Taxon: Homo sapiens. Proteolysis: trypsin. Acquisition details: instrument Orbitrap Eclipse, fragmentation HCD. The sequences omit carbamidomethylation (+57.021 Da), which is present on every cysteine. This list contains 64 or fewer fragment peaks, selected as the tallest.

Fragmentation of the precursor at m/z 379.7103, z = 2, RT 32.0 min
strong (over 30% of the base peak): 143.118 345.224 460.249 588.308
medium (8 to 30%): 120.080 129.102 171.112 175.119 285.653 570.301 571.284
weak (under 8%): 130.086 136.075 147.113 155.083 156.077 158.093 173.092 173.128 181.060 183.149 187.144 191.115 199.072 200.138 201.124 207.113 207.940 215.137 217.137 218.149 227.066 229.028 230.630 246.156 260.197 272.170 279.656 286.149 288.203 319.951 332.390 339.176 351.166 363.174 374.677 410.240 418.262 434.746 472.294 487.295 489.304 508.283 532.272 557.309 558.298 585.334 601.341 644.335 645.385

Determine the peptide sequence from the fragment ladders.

The neutral mass calculated from the precursor m/z 379.7103 and charge 2+ is 757.406 Da.

Start at 19.018 (water plus a proton) and follow the y series from the C-terminus:
y1 175.119: +156.101 = R
y2 288.203: +113.084 = L/I
y3 345.224: +57.021 = G
y4 460.249: +115.025 = D
y5 588.308: +128.059 = Q
From the final y ion to the whole peptide (MH+): 170.11 = a gap consistent with A + V, or G + L/I

These singly charged ions give only part of the sequence: [170.11]QDGLR. Any L could be I.

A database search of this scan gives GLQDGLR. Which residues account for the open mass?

GL weighs 170.106, for the gap of 170.11.
The peptide's calculated mass is 757.408 Da.

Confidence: 95%
Fragment ions: 175.119 = y1 +R, 288.203 = y2 +L, 345.224 = y3 +G, 460.249 = y4 +D, 230.630 = y4++, 588.308 = y5 +Q, 171.112 = b2 +GL, 158.093 = y1-NH3, 570.301 = y5-H2O, 571.284 = y5-NH3, 285.653 = y5-H2O++, 286.149 = y5-NH3++, 143.118 = a2